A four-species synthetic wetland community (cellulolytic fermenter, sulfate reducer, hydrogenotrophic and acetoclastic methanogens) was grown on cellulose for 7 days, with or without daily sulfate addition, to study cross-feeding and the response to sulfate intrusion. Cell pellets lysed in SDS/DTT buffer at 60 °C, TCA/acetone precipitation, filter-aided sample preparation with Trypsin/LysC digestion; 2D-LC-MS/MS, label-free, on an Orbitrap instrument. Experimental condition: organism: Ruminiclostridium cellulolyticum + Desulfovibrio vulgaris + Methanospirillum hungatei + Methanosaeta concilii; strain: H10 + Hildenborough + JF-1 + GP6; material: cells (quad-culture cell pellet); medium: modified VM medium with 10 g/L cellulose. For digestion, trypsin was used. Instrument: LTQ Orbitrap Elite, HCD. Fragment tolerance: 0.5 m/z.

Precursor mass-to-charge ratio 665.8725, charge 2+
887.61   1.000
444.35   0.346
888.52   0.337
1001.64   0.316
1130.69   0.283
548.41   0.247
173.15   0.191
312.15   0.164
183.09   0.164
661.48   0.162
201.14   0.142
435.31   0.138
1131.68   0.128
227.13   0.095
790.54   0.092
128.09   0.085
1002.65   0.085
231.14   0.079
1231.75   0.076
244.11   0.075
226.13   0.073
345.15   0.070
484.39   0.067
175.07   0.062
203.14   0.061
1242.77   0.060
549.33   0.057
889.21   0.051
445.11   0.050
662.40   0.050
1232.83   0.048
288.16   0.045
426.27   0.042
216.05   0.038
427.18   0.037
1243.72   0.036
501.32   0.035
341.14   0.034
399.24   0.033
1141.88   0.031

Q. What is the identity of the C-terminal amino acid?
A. It is arginine (R).

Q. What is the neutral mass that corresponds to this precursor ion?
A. The m/z less the proton mass (1.00728), all multiplied by 2, is 1329.730 Da.

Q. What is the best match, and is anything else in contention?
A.
* VTENPEILFLR 0.99

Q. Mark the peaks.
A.
* 887.61 = y7
* 444.35 = b4 or y7++
* 888.52 = y7 13C
* 1001.64 = y8
* 1130.69 = y9
* 548.41 = y4
* 173.15 = a2
* 312.15 = b3-H2O
* 183.09 = b2-H2O
* 661.48 = y5
* 201.14 = b2
* 435.31 = y3
* 1131.68 = y9 13C
* 790.54 = y6
* 1002.65 = y8 13C
* 1231.75 = y10
* 175.07 = y1
* 549.33 = y4 13C
* 662.40 = y5 13C
* 1232.83 = y10 13C
* 288.16 = y2
* 426.27 = b4-H2O
* 501.32 = y8++

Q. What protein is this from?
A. Methionine--tRNA ligase (metG, B8HZV7, Ruminiclostridium cellulolyticum), residues 499 to 509.

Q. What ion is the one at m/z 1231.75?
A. The peak at m/z 1231.75 is the ion y10, which here means the last 10 residues (TENPEILFLR), charge 1+.

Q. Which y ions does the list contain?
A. y1, y2, y3, y4, y5, y6, y7, y8, y9 and y10.